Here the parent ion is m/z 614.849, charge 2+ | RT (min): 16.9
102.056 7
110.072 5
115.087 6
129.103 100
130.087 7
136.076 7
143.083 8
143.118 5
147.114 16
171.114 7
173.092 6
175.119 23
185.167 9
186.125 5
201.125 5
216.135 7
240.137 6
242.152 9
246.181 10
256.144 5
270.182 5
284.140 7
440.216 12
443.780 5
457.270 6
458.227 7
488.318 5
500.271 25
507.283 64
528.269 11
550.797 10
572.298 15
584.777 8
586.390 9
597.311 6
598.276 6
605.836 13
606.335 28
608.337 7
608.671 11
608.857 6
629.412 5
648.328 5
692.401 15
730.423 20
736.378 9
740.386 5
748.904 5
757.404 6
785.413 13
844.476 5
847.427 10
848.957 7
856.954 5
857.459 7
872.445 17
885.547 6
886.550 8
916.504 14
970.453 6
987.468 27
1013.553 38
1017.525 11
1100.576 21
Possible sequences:
#1 KSPWNQTLVR 99%
PTMs: none
Calculated mass: 1227.6724 Da
Cleavages seen: 6 of 9
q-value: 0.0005
Protein: Periplasmic dipeptide transport protein (DEACI_3319, A0A8S0X6L4)
Position in protein: 322-331
Protein's organism: Acididesulfobacillus acetoxydans
Order taken from the database: N5-Q6, T7-V9
Peaks accounted for:
102.056 7 n/a
110.072 5 n/a
115.087 6 n/a
129.103 100 n/a
130.087 7 n/a
136.076 7 n/a
143.083 8 n/a
143.118 5 n/a
147.114 16 n/a
171.114 7 n/a
173.092 6 n/a
175.119 23 y1
185.167 9 n/a
186.125 5 n/a
201.125 5 n/a
216.135 7 b2
240.137 6 n/a
242.152 9 n/a
246.181 10 n/a
256.144 5 n/a
270.182 5 n/a
284.140 7 n/a
440.216 12 n/a
443.780 5 n/a
457.270 6 n/a
458.227 7 n/a
488.318 5 y4
500.271 25 n/a
507.283 64 y8^2
528.269 11 n/a
550.797 10 y9^2
572.298 15 n/a
584.777 8 n/a
586.390 9 n/a
597.311 6 n/a
598.276 6 n/a
605.836 13 p-H2O^2
606.335 28 p-NH3^2
608.337 7 n/a
608.671 11 n/a
608.857 6 n/a
629.412 5 n/a
648.328 5 n/a
692.401 15 n/a
730.423 20 y6
736.378 9 n/a
740.386 5 n/a
748.904 5 n/a
757.404 6 n/a
785.413 13 n/a
844.476 5 n/a
847.427 10 n/a
848.957 7 n/a
856.954 5 n/a
857.459 7 n/a
872.445 17 n/a
885.547 6 n/a
886.550 8 n/a
916.504 14 y7
970.453 6 n/a
987.468 27 n/a
1013.553 38 y8
1017.525 11 n/a
1100.576 21 y9

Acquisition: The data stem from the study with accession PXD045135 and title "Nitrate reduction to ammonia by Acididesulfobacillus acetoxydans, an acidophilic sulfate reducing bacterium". Sampled organism(s): Acididesulfobacillus acetoxydans. Conditions of this sample: strain: DSM 29876; material: cells; medium: anoxic basal medium with glycerol and yeast extract; time: mid-exponential phase; treatment: sulfate as electron acceptor (20 mM sulfate). Proteolytic enzyme: trypsin. For these measurements the instrument was Orbitrap Exploris 480 and fragmentation was done by HCD.